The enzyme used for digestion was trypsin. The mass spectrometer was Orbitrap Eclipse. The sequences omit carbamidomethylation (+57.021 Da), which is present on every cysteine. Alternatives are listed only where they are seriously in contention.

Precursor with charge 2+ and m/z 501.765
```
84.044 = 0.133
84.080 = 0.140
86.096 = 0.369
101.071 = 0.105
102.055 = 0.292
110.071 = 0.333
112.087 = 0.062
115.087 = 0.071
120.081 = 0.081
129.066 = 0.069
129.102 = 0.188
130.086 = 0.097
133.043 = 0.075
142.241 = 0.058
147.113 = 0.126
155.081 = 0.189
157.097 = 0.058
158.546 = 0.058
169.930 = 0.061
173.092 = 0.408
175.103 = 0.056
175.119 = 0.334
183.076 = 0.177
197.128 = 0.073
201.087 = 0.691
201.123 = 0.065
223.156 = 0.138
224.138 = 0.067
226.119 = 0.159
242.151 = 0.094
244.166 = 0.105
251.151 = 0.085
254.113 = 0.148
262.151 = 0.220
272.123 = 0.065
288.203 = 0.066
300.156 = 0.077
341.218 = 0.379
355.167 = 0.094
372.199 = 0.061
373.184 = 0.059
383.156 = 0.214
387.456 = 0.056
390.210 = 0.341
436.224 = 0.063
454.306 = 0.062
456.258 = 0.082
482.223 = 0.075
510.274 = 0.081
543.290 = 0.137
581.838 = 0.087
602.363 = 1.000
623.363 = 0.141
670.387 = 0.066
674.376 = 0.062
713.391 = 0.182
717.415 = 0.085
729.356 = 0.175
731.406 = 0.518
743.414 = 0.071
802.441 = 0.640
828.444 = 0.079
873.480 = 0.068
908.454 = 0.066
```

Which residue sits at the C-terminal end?
Arginine, R.

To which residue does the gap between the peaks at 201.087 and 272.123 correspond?
The peaks are 71.036 apart, matching alanine (A) with residue mass 71.037.

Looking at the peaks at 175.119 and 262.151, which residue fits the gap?
The difference is 87.032, which corresponds to serine (S), residue mass 87.032.

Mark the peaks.
175.119 is y1+, 262.151 is y2+, 390.210 is y3+, 602.363 is y5+, 731.406 is y6+, 802.441 is y7+, 873.480 is y8+, 201.087 is b2+, 272.123 is b3+, 372.199 is y3-H2O+, 373.184 is y3-NH3+, 713.391 is y6-H2O+, 183.076 is b2-H2O+, 254.113 is b3-H2O+, 383.156 is b4-H2O+, 482.223 is b5-H2O+, 102.055 is a1+, 173.092 is a2+, 242.151 is LQ internal, 300.156 is AEV internal, 341.218 is VLQ internal, 84.044 is imm E-H2O, 86.096 is imm L/I, 101.071 is imm Q, 112.087 is imm R-NH3

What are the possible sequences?
EAAEVLQSR - high, 99%

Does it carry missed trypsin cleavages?
The peptide contains none.

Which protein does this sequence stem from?
Calreticulin family protein (TGME49_310320, A0A125YME5), residues 169 to 177.